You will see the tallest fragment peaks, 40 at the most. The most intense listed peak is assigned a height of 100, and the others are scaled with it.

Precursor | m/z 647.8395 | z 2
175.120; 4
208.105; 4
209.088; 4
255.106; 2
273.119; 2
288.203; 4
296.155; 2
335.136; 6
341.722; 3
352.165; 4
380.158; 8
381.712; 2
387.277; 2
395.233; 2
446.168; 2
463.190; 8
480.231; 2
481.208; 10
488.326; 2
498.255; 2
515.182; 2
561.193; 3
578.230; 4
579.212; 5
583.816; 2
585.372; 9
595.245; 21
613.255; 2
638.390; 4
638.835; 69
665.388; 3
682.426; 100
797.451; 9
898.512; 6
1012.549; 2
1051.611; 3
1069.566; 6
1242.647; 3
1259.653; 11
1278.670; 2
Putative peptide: QPGNTDPPTVIR
Confidence: firm
Mods: none
Formula: C55H91N17O19
Monoisotopic mass: 1293.6677 Da
Explained intensity: 82%
Cleavages seen: 11 of 11
Taxon: Mus musculus
Fragment matches: y1 175.120 | b2-H2O 208.105 | b2-NH3 209.088 | int GNT 273.119 | y2 288.203 | y6²⁺ 341.722 | b4-NH3 380.158 | y3 387.277 | int PPTV 395.233 | b5-H2O 480.231 | b5-NH3 481.208 | y4 488.326 | y9-NH3²⁺ 498.255 | y11²⁺ 583.816 | y5 585.372 | b6-H2O 595.245 | b6 613.255 | parent-H2O²⁺ 638.835 | y6-NH3 665.388 | y6 682.426 | y7 797.451 | y8 898.512 | y9 1012.549 | y10 1069.566

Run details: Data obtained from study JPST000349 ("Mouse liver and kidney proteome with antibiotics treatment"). Taxonomy: Mus musculus. Recorded for this sample: material: kidney. Digestion was done with trypsin. What were the spectra measured on? TripleTOF 5600.